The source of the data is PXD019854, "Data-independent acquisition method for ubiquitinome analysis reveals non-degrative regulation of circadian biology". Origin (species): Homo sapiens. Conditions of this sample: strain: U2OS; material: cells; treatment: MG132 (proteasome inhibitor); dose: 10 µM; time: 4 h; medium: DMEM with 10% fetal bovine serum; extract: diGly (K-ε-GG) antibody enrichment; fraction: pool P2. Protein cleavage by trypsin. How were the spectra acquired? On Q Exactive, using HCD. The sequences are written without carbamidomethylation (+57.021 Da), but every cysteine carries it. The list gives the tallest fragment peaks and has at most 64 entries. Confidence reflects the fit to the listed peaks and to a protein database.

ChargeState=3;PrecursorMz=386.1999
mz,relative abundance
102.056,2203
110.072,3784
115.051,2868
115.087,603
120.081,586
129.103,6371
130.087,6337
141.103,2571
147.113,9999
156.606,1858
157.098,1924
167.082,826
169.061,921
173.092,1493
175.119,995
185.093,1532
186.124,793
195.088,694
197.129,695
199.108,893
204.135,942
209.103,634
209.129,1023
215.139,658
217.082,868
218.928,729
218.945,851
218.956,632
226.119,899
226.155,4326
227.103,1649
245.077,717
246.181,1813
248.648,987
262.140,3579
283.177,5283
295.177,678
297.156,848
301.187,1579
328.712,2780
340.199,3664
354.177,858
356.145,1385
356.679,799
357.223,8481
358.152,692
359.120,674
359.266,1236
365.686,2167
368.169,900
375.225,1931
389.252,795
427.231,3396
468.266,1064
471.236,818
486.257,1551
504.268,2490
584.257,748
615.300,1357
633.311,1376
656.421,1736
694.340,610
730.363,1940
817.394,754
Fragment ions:
* 147.113 = y1
* 129.103 = y1-18
* 130.087 = y1-17
* 340.199 = b2
* 262.140 = y2
* 427.231 = b3
* 504.268 = y4
* 102.056 = immonium E
* 365.686 = y6^2+
* 730.363 = y6
* 375.225 = y3
* 486.257 = y4-18
* 356.145 = PEE internal
* 633.311 = y5
* 615.300 = y5-18
* 356.679 = y6-18^2+
* 817.394 = y7
* 584.257 = PEELD internal
Top candidate: K(gg)PSPEELDK, 0.99
Modified residues: a diglycine remnant of ubiquitin on K1; Elemental formula: C49H81N13O19; Mass error: +0.6 ppm; Explained intensity: 43%; Cleavages seen: 7 of 8; From protein: Ubiquitin-associated domain-containing protein 1 (UBAC1, Q9BSL1); Position in protein: 330-338; Observed mass: 1155.578 Da; Residues the ladder does not order: K1-P2